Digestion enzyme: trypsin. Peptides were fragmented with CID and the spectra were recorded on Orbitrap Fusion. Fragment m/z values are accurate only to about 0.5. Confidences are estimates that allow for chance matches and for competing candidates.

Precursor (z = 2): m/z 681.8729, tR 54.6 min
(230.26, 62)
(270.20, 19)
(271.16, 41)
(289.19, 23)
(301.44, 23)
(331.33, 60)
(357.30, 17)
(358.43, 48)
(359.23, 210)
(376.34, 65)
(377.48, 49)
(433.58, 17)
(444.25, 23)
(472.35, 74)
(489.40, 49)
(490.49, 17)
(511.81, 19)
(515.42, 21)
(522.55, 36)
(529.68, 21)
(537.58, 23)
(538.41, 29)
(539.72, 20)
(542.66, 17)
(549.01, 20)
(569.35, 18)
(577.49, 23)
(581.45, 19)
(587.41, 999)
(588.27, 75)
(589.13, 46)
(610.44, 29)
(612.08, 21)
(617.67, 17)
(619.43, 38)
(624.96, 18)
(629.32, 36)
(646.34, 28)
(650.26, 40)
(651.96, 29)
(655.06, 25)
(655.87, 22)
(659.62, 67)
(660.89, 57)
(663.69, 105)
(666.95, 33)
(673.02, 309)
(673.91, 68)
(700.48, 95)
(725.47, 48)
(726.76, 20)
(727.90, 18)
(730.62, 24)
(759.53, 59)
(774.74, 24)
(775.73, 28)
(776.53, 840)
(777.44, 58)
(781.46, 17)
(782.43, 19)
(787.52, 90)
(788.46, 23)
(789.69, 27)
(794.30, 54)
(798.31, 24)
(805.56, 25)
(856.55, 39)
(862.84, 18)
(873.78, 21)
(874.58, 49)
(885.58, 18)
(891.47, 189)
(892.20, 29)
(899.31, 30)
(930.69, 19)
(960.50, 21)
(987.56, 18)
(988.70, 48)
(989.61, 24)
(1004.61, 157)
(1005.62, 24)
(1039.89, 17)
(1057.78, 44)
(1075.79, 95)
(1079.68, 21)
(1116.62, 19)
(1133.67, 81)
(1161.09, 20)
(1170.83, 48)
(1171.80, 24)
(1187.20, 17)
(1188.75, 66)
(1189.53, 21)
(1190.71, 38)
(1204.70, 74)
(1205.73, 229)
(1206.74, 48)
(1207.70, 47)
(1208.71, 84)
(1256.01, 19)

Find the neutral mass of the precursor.
Subtract 1.00728 from the m/z and multiply the result by 2: 1361.731 Da.

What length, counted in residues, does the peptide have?
Residue count: 10.

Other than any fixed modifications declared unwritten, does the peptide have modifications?
Yes, the following: a TMT 6/10/11-plex tag on the N-terminus.

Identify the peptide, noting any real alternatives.
(+229.16)-ELDLSSNSLR
Estimated probability: 0.99

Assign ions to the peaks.
489.40  y4
776.53  y7
891.47  y8
1004.61  y9
359.23  b1
587.41  b3
700.48  b4
787.52  b5
874.58  b6
988.70  b7
1075.79  b8
1188.75  b9
856.55  b6-H2O
331.33  a1
673.02  prec-H2O^2
490.49  y4 iso1
588.27  b3 iso1
777.44  y7 iso1
788.46  b5 iso1
989.61  b7 iso1
1005.62  y9 iso1

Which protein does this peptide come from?
Leucine-rich repeat and transmembrane domain-containing protein 1 (Lrtm1, Q8BXQ3), residues 138 to 147.

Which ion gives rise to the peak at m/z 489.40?
The signal at m/z 489.40 corresponds to y4, namely the last 4 residues (NSLR), charge 1+.

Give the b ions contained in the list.
b1, b3, b4, b5, b6, b7, b8 and b9.

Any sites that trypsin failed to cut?
None present.